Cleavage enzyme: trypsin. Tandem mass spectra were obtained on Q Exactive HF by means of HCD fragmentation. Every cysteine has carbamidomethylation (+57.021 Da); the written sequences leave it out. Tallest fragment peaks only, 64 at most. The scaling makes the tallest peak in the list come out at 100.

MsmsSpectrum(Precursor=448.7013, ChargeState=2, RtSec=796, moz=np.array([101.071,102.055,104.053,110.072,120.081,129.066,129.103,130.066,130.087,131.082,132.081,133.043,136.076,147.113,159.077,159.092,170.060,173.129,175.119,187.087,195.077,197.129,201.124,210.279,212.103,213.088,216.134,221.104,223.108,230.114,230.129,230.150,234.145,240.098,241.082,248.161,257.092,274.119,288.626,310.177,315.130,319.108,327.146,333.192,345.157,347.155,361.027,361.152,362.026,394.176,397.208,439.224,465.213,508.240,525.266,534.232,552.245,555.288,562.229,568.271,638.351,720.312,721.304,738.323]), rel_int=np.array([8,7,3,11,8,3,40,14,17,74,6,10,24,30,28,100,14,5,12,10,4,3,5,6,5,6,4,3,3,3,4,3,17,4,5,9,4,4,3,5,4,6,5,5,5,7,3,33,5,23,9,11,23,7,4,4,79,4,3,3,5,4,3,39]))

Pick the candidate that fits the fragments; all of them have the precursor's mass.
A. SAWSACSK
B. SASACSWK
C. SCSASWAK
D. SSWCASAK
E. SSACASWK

A.

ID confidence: near certain
Fragment ions:
- y1-H2O, 129.103
- y1-NH3, 130.087
- a2, 131.082
- immonium C(cam), 133.043
- y1, 147.113
- b2, 159.077
- immonium W, 159.092
- y2-H2O, 216.134
- y2, 234.145
- int WS, 274.119
- int SAC, 319.108
- b3-H2O, 327.146
- b3, 345.157
- y6-NH3²⁺, 361.152
- y3, 394.176
- y4, 465.213
- y5-H2O, 534.232
- y5, 552.245
- y6-H2O, 720.312
- y6-NH3, 721.304
- y6, 738.323